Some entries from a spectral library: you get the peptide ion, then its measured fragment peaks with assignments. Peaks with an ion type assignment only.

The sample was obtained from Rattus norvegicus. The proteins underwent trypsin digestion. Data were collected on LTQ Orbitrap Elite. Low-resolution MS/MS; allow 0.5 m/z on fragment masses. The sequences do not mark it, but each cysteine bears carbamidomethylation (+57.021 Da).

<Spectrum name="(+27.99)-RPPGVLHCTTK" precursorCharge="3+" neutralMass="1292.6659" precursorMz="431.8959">
<ions>
  <ion Mz="185.11" rel="10" label="b1"/>
  <ion Mz="323.71" rel="56" label="y5(2+)"/>
  <ion Mz="379.24" rel="10" label="b3"/>
  <ion Mz="380.14" rel="36" label="y6(2+)"/>
  <ion Mz="436.24" rel="27" label="b4"/>
  <ion Mz="473.36" rel="17" label="b8(2+)"/>
  <ion Mz="507.01" rel="33" label="y9(2+)"/>
  <ion Mz="509.32" rel="55" label="y4"/>
  <ion Mz="510.19" rel="5" label="y4 13C"/>
  <ion Mz="535.29" rel="100" label="b5"/>
  <ion Mz="536.29" rel="16" label="b5 13C"/>
  <ion Mz="555.41" rel="23" label="y10(2+)"/>
  <ion Mz="565.37" rel="37" label="b10-H2O(2+)"/>
  <ion Mz="574.30" rel="10" label="b10(2+)"/>
  <ion Mz="646.31" rel="60" label="y5"/>
  <ion Mz="647.40" rel="11" label="y5 13C"/>
  <ion Mz="648.40" rel="64" label="b6"/>
  <ion Mz="649.44" rel="11" label="b6 13C"/>
  <ion Mz="759.50" rel="15" label="y6"/>
</ions>
</Spectrum>
Reliability: good

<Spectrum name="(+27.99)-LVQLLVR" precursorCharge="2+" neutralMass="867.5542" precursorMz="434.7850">
<ions>
  <ion Mz="158.11" rel="2" label="y1-NH3"/>
  <ion Mz="175.05" rel="30" label="y1"/>
  <ion Mz="213.11" rel="4" label="a2"/>
  <ion Mz="223.11" rel="9" label="b2-H2O"/>
  <ion Mz="241.06" rel="29" label="b2"/>
  <ion Mz="274.17" rel="100" label="y2"/>
  <ion Mz="314.69" rel="28" label="y5(2+)"/>
  <ion Mz="351.27" rel="3" label="b3-H2O"/>
  <ion Mz="364.21" rel="10" label="y6(2+)"/>
  <ion Mz="369.19" rel="33" label="b3"/>
  <ion Mz="387.27" rel="88" label="y3"/>
  <ion Mz="388.12" rel="2" label="y3 13C"/>
  <ion Mz="454.26" rel="3" label="a4"/>
  <ion Mz="465.32" rel="3" label="b4-NH3"/>
  <ion Mz="482.29" rel="75" label="b4"/>
  <ion Mz="500.39" rel="68" label="y4"/>
  <ion Mz="578.33" rel="5" label="b5-NH3"/>
  <ion Mz="595.34" rel="86" label="b5"/>
  <ion Mz="611.36" rel="5" label="y5-NH3"/>
  <ion Mz="628.41" rel="57" label="y5"/>
  <ion Mz="694.38" rel="49" label="b6"/>
  <ion Mz="695.28" rel="2" label="b6 13C"/>
</ions>
</Spectrum>
Reliability: good

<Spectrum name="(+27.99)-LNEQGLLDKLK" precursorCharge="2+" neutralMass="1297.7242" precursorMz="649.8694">
<ions>
  <ion Mz="242.23" rel="4" label="y2-H2O"/>
  <ion Mz="260.21" rel="8" label="y2"/>
  <ion Mz="357.25" rel="5" label="a3"/>
  <ion Mz="367.05" rel="20" label="b3-H2O"/>
  <ion Mz="370.29" rel="5" label="y3-H2O"/>
  <ion Mz="385.17" rel="12" label="b3"/>
  <ion Mz="388.28" rel="22" label="y3"/>
  <ion Mz="495.28" rel="11" label="b4-H2O"/>
  <ion Mz="503.33" rel="21" label="y4"/>
  <ion Mz="504.52" rel="8" label="y4 13C"/>
  <ion Mz="513.28" rel="16" label="b4"/>
  <ion Mz="552.35" rel="10" label="b5-H2O"/>
  <ion Mz="570.28" rel="60" label="b5"/>
  <ion Mz="579.41" rel="9" label="y10(2+)"/>
  <ion Mz="616.43" rel="43" label="y5"/>
  <ion Mz="617.39" rel="4" label="y5 13C"/>
  <ion Mz="683.36" rel="18" label="b6"/>
  <ion Mz="729.52" rel="18" label="y6"/>
  <ion Mz="730.61" rel="4" label="y6 13C"/>
  <ion Mz="768.56" rel="9" label="y7-H2O"/>
  <ion Mz="786.50" rel="100" label="y7"/>
  <ion Mz="787.58" rel="12" label="y7 13C"/>
  <ion Mz="796.33" rel="13" label="b7"/>
  <ion Mz="893.54" rel="4" label="b8-H2O"/>
  <ion Mz="896.61" rel="6" label="y8-H2O"/>
  <ion Mz="897.56" rel="30" label="y8-NH3"/>
  <ion Mz="914.59" rel="22" label="y8"/>
  <ion Mz="1043.66" rel="12" label="y9"/>
  <ion Mz="1152.70" rel="19" label="b10"/>
</ions>
</Spectrum>
Reliability: good

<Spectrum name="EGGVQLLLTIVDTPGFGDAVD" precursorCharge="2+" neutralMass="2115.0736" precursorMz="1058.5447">
<ions>
  <ion Mz="584.39" rel="7" label="b6"/>
  <ion Mz="679.49" rel="8" label="b7-H2O"/>
  <ion Mz="697.49" rel="19" label="b7"/>
  <ion Mz="777.40" rel="47" label="y8"/>
  <ion Mz="792.54" rel="6" label="b8-H2O"/>
  <ion Mz="810.54" rel="40" label="b8"/>
  <ion Mz="811.72" rel="7" label="b8 13C"/>
  <ion Mz="878.45" rel="38" label="y9"/>
  <ion Mz="893.54" rel="21" label="b9-H2O"/>
  <ion Mz="911.53" rel="26" label="b9"/>
  <ion Mz="993.57" rel="36" label="y10"/>
  <ion Mz="1006.64" rel="85" label="b10-H2O"/>
  <ion Mz="1024.66" rel="67" label="b10"/>
  <ion Mz="1074.54" rel="25" label="y11-H2O"/>
  <ion Mz="1092.52" rel="100" label="y11"/>
  <ion Mz="1105.65" rel="16" label="b11-H2O"/>
  <ion Mz="1123.74" rel="45" label="b11"/>
  <ion Mz="1238.77" rel="20" label="b12"/>
  <ion Mz="1306.82" rel="29" label="y13"/>
  <ion Mz="1321.89" rel="6" label="b13-H2O"/>
  <ion Mz="1436.84" rel="11" label="b14"/>
</ions>
</Spectrum>
Reliability: firm